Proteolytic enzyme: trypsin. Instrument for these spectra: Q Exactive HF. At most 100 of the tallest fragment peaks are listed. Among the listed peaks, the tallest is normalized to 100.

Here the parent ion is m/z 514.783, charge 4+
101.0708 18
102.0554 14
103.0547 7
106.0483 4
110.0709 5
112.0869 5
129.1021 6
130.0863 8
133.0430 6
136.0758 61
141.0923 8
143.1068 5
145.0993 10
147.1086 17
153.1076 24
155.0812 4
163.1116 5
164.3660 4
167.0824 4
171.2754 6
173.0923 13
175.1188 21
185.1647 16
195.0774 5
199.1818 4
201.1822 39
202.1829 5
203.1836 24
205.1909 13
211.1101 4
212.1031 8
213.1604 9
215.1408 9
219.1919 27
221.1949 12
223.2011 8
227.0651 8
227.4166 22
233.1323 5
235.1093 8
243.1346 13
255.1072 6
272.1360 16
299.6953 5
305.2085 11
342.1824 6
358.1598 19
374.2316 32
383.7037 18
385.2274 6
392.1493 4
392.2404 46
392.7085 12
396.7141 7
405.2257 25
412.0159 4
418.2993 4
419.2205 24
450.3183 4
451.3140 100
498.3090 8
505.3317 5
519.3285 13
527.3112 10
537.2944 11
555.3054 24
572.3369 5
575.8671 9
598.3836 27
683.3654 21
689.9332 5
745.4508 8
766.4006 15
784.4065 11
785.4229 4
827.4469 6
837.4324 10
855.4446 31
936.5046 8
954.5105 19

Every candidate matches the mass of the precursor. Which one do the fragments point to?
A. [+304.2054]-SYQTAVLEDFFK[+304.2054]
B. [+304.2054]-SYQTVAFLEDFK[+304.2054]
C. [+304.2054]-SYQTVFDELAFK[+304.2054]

Candidate A, [+304.2054]-SYQTAVLEDFFK[+304.2054].

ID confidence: almost certain
Fragment annotation: y1 451.3140, Imm-Y 136.0758, b1 392.2404, b5 855.4446, y2 598.3836, b2 555.3054, b3 683.3654, b6 954.5105, int LED 358.1598, Imm-Q 101.0708, b4-H2O 766.4006, Imm-E 102.0554, b4 784.4065, cleaved tag 305.2085, b2-H2O 537.2944, b5-H2O 837.4324, a2 527.3112, y3 745.4508, b6-H2O 936.5046, a5 827.4469, y2++ 299.6953